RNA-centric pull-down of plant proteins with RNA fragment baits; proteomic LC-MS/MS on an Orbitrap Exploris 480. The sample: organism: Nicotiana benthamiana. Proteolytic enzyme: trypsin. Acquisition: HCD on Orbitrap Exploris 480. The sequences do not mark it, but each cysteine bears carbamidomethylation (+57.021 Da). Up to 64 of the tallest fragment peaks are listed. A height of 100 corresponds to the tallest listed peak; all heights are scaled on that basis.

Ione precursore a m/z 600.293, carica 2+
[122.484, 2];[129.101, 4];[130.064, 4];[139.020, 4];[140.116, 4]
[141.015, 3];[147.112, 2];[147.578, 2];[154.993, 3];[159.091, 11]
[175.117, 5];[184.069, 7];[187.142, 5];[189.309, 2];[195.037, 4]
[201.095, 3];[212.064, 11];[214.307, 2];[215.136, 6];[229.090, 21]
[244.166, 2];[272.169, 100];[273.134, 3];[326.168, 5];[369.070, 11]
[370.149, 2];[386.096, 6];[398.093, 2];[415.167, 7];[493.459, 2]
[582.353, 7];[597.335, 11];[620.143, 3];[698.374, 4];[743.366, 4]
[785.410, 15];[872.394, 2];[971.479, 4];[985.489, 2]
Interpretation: NNWSTPIDPR
Certainty: secure
PTMs: none | Calculated mass: 1198.5731 Da | Backbone bonds with an ion: 6 of 9 | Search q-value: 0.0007 | Neutral mass: 1198.571 Da
Assignments:
[122.484, 2] = unassigned;[129.101, 4] = unassigned;[130.064, 4] = unassigned;[139.020, 4] = unassigned;[140.116, 4] = unassigned
[141.015, 3] = unassigned;[147.112, 2] = unassigned;[147.578, 2] = unassigned;[154.993, 3] = unassigned;[159.091, 11] = immonium W
[175.117, 5] = y1;[184.069, 7] = unassigned;[187.142, 5] = unassigned;[189.309, 2] = unassigned;[195.037, 4] = unassigned
[201.095, 3] = a2;[212.064, 11] = b2-NH3;[214.307, 2] = unassigned;[215.136, 6] = unassigned;[229.090, 21] = b2
[244.166, 2] = unassigned;[272.169, 100] = y2;[273.134, 3] = unassigned;[326.168, 5] = internal-PID;[369.070, 11] = unassigned
[370.149, 2] = unassigned;[386.096, 6] = unassigned;[398.093, 2] = unassigned;[415.167, 7] = b3;[493.459, 2] = unassigned
[582.353, 7] = unassigned;[597.335, 11] = y5;[620.143, 3] = unassigned;[698.374, 4] = y6;[743.366, 4] = unassigned
[785.410, 15] = y7;[872.394, 2] = unassigned;[971.479, 4] = y8;[985.489, 2] = unassigned